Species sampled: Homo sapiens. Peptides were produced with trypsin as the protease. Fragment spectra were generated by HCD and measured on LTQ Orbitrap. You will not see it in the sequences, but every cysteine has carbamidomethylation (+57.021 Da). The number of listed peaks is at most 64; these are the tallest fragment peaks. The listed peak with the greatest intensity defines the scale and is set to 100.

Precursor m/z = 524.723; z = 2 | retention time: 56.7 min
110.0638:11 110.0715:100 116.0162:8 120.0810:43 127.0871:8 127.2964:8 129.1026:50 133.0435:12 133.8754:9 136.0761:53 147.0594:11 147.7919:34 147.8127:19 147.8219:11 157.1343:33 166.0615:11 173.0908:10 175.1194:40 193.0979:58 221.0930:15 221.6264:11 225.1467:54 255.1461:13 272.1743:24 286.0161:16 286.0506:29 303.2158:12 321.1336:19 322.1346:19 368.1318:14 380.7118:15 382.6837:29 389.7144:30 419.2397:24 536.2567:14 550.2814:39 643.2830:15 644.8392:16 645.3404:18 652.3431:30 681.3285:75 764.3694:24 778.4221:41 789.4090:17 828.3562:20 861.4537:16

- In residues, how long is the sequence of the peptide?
  Its length is 8 residues.

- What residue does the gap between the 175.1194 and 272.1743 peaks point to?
  Between the peaks lies a gap of 97.0549, matching proline (P), for which the residue mass is 97.0528.

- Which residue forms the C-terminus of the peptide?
  That is arginine (R).

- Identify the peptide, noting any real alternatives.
  GYM(ox)MMFPR, probability 0.99

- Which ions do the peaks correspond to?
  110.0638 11 n/a
110.0715 100 n/a
116.0162 8 n/a
120.0810 43 immonium F
127.0871 8 n/a
127.2964 8 n/a
129.1026 50 n/a
133.0435 12 n/a
133.8754 9 n/a
136.0761 53 immonium Y
147.0594 11 n/a
147.7919 34 n/a
147.8127 19 n/a
147.8219 11 n/a
157.1343 33 n/a
166.0615 11 n/a
173.0908 10 n/a
175.1194 40 y1+
193.0979 58 a2+
221.0930 15 b2+
221.6264 11 n/a
225.1467 54 n/a
255.1461 13 y2-NH3+
272.1743 24 y2+
286.0161 16 n/a
286.0506 29 n/a
303.2158 12 n/a
321.1336 19 n/a
322.1346 19 n/a
368.1318 14 b3+
380.7118 15 n/a
382.6837 29 n/a
389.7144 30 n/a
419.2397 24 y3+
536.2567 14 n/a
550.2814 39 y4+
643.2830 15 n/a
644.8392 16 n/a
645.3404 18 n/a
652.3431 30 n/a
681.3285 75 y5+
764.3694 24 n/a
778.4221 41 n/a
789.4090 17 n/a
828.3562 20 y6+
861.4537 16 n/a

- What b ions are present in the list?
  b2 and b3.

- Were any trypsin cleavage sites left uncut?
  No missed sites.

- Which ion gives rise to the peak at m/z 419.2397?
  At m/z 419.2397: y3+, corresponding to the last 3 residues (FPR), charge 1+.